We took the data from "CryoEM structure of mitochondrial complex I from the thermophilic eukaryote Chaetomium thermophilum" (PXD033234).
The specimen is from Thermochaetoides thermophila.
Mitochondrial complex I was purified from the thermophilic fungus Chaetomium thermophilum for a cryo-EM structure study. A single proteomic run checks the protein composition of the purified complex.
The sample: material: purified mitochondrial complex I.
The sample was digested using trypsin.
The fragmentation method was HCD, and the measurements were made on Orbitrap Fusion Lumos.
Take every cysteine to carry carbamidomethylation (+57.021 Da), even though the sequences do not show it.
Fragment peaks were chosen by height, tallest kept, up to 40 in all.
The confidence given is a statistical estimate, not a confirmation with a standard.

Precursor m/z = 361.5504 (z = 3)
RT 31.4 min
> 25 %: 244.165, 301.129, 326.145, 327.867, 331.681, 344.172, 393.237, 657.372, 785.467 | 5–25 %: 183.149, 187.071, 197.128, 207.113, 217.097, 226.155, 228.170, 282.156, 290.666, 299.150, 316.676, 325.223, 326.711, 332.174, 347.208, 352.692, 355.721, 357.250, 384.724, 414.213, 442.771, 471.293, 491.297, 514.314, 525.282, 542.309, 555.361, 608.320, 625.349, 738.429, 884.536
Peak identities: 244.17 y(2) | 657.37 y(5) | 785.47 y(6) | 327.87 y(8)^3 | 301.13 int. WN | 393.24 y(6)^2 | 226.16 y(2)-H2O | 442.77 y(7)^2 | 357.25 y(3) | 542.31 int. KWNL | 197.13 int. PV | 384.72 y(6)-NH3^2 | 471.29 y(4) | 884.54 y(7) | 414.21 int. WNL | 491.30 y(8)^2 | 625.35 int. PVKWN | 228.17 int. VK | 738.43 int. PVKWNL | 325.22 int. PVK
Best match: TPVKWNLPK [0.99]
Molecular formula: C52H83N13O12 | Cleavages seen: 7 of 8 | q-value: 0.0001 | Protein match: Plasma membrane ATPase (CTHT_0008510, G0S027) | Species: Chaetomium thermophilum | Residues the ladder does not order: P8-K9